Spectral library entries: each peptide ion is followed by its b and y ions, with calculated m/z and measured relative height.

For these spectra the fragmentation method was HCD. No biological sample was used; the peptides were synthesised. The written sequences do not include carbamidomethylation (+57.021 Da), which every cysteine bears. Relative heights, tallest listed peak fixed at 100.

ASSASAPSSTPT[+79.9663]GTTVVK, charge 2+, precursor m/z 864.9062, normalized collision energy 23
- 147.113 4 (y(1))
- 246.181 4 (y(2))
- 317.146 4 (b(4))
- 404.178 6 (b(5))
- 446.297 3 (y(4))
- 475.215 30 (b(6))
- 627.802 14 (y(12)²⁺)
- 659.299 4 (b(8))
- 663.321 10 (y(13)²⁺)
- 742.356 4 (y(15)²⁺)
- 746.332 3 (b(9))
- 785.872 7 (y(16)²⁺)
- 829.388 6 (y(17)²⁺)
- 882.433 15 (y(8))
- 983.481 4 (y(9))
- 1070.513 5 (y(10))
- 1254.598 100 (y(12))
- 1325.635 10 (y(13))
- 1412.667 6 (y(14))

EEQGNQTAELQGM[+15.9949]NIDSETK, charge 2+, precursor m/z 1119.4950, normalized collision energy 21
- 147.113 4 (y(1))
- 248.160 13 (y(2))
- 377.203 8 (y(3))
- 464.235 21 (y(4))
- 558.215 8 (b(5))
- 579.262 38 (y(5))
- 686.274 16 (b(6))
- 692.346 6 (y(6))
- 787.322 11 (b(7))
- 806.389 17 (y(7))
- 858.359 15 (b(8))
- 926.423 22 (y(17)²⁺)
- 953.424 5 (y(8))
- 987.401 26 (b(9))
- 990.452 45 (y(18)²⁺)
- 1010.446 100 (y(9))
- 1100.485 26 (b(10))
- 1138.505 48 (y(10))
- 1228.544 28 (b(11))
- 1251.589 52 (y(11))
- 1380.631 43 (y(12))
- 1432.601 4 (b(13))
- 1451.668 30 (y(13))
- 1552.716 22 (y(14))
- 1659.728 12 (b(15))
- 1680.775 9 (y(15))
- 1774.755 11 (b(16))
- 1794.817 4 (y(16))
- 1851.839 5 (y(17))

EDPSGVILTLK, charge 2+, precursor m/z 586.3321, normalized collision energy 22
- 147.113 1 (y(1))
- 245.077 7 (b(2))
- 260.197 1 (y(2))
- 361.245 4 (y(3))
- 464.297 100 (y(9)²⁺)
- 474.329 5 (y(4))
- 521.811 3 (y(10)²⁺)
- 585.251 1 (b(6))
- 587.413 21 (y(5))
- 686.481 2 (y(6))
- 743.503 6 (y(7))
- 830.535 4 (y(8))
- 927.587 12 (y(9))

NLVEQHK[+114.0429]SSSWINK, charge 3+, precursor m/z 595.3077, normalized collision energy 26
- 147.113 5 (y(1))
- 228.134 16 (b(2))
- 261.156 8 (y(2))
- 327.203 8 (b(3))
- 374.240 3 (y(3))
- 600.810 2 (y(9)²⁺)
- 664.839 4 (y(10)²⁺)
- 721.363 4 (b(6))
- 729.360 28 (y(11)²⁺)
- 734.383 5 (y(6))
- 778.894 100 (y(12)²⁺)
- 821.415 4 (y(7))
- 835.436 6 (y(13)²⁺)

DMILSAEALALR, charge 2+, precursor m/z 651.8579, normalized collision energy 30
- 175.119 11 (y(1))
- 247.075 77 (b(2))
- 288.203 7 (y(2))
- 359.240 7 (y(3))
- 360.159 46 (b(3))
- 472.324 5 (y(4))
- 473.243 6 (b(4))
- 543.361 15 (y(5))
- 672.404 19 (y(6))
- 743.441 28 (y(7))
- 830.473 100 (y(8))
- 943.557 80 (y(9))
- 1056.641 12 (y(10))

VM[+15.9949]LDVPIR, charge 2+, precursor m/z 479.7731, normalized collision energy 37
- 175.119 25 (y(1))
- 247.111 18 (b(2))
- 288.203 2 (y(2))
- 385.256 39 (y(3))
- 475.222 2 (b(4))
- 484.324 100 (y(4))
- 599.351 40 (y(5))
- 712.435 44 (y(6))
- 859.471 3 (y(7))

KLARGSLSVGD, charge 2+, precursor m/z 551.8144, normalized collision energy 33
- 134.045 41 (y(1))
- 191.066 100 (y(2))
- 242.186 5 (b(2))
- 290.135 22 (y(3))
- 307.193 2 (b(6)²⁺)
- 313.223 1 (b(3))
- 363.735 10 (b(7)²⁺)
- 377.167 3 (y(4))
- 407.251 69 (b(8)²⁺)
- 456.785 71 (b(9)²⁺)
- 469.325 6 (b(4))
- 485.296 25 (b(10)²⁺)
- 526.346 2 (b(5))
- 613.378 5 (b(6))
- 726.462 23 (b(7))
- 790.405 3 (y(8))
- 813.494 59 (b(8))
- 861.442 25 (y(9))
- 912.562 33 (b(9))
- 969.584 5 (b(10))
- 974.527 24 (y(10))

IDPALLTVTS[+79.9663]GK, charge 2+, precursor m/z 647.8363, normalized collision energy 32
- 147.113 73 (y(1))
- 229.118 57 (b(2))
- 371.133 13 (y(3))
- 397.208 45 (b(4))
- 472.180 16 (y(4))
- 533.781 90 (y(10)²⁺)
- 571.249 26 (y(5))
- 672.296 100 (y(6))
- 785.380 88 (y(7))
- 898.465 81 (y(8))
- 924.540 17 (b(9))
- 969.502 48 (y(9))
- 1066.554 49 (y(10))
- 1181.581 16 (y(11))